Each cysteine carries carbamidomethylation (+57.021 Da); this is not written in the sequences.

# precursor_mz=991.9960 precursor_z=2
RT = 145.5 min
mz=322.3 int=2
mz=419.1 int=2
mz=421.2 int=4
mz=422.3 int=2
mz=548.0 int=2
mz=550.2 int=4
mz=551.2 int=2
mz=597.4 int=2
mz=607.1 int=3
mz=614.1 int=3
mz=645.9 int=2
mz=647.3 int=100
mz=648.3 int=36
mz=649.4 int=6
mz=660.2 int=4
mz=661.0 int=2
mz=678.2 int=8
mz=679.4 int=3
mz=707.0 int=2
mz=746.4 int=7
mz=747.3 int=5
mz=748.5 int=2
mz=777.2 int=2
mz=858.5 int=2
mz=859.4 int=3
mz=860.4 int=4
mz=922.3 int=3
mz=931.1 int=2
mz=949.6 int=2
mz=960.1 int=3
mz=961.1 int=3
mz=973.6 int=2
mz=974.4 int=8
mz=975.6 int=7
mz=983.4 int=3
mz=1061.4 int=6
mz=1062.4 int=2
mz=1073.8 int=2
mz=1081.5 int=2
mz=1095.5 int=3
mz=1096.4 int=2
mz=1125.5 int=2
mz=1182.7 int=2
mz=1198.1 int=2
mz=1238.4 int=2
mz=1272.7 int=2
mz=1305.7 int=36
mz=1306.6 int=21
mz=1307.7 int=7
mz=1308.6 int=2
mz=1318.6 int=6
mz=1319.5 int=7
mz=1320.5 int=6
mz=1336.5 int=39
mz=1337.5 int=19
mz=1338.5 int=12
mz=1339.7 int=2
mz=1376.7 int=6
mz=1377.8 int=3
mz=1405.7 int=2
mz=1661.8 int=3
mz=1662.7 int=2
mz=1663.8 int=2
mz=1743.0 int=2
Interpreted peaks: 647.3: y5; 1336.5: b12; 648.3: y5+i; 1305.7: y11; 1306.6: y11+i; 1337.5: b12+i; 974.4: y8; 678.2: b6; 746.4: y6; 1319.5: b12-NH3; 1318.6: b12-H2O; 1376.7: y12; 1061.4: y9; 1320.5: b12-NH3+i; 421.2: y3; 550.2: y4; 660.2: b6-H2O; 1377.8: y12+i; 859.4: y7; 922.3: b8; 1661.8: b15; 679.4: b6+i; 607.1: b5; 322.3: y2; 661.0: b6-H2O+i; 1062.4: y9+i; 1405.7: a13; 1662.7: b15+i; 551.2: y4+i
Top candidate: LQSMM[Oxidation]APFSDLVPEVFR [toss-up, 60%]; or LQSM[Oxidation]MAPFSDLVPEVFR [long shot, 35%]
Same sequence; the site is what is uncertain.
Neutral mass: 1981.977 Da

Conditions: Taxonomy: Escherichia coli. Experimental condition: material: cells. Digest: trypsin. The instrument in this experiment was LTQ Orbitrap Elite; ions were fragmented by CID. The fragment scans are low resolution (about ±0.5 m/z).